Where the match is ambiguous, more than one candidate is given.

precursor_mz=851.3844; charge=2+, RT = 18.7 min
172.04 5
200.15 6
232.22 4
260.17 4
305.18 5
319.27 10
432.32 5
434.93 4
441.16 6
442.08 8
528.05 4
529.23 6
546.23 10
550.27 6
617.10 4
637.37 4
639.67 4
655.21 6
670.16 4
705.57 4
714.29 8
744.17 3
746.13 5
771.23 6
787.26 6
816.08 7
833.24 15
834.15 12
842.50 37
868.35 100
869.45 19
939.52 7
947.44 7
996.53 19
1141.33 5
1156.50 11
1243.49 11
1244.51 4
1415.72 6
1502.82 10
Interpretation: QASGDSC[Carbamidomethyl]GAPGPANISGR
Estimated confidence: 99%
Calculated mass: 1700.7536 Da | Precursor mass error: +0.4 ppm | Explained intensity: 77% | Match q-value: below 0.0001 | Precursor neutral mass: 1700.754 Da
Assigned peaks:
a2 172.04
b2 200.15
y2 232.22
y3 319.27
y4 432.32
y9^2 434.93
b5-H2O 441.16
b5-NH3 442.08
b6 or y5 546.23
y6 617.10
y7 714.29
b8-NH3 746.13
y8 771.23
y17^2 787.26
p-H2O^2 842.50
y9 868.35
y9+i 869.45
y10 939.52
y11 996.53
b13 or y12 1156.50
y13 1243.49
y13+i 1244.51
y15 1415.72
y16 1502.82

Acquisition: Organisms in this study: Homo sapiens and Human coronavirus OC43. Recorded for this sample: strain: HEK293; material: cells. The proteins had been digested by trypsin. Mass spectrometer Orbitrap Fusion Lumos, fragmentation HCD. The fragment scans are low resolution (about ±0.5 m/z).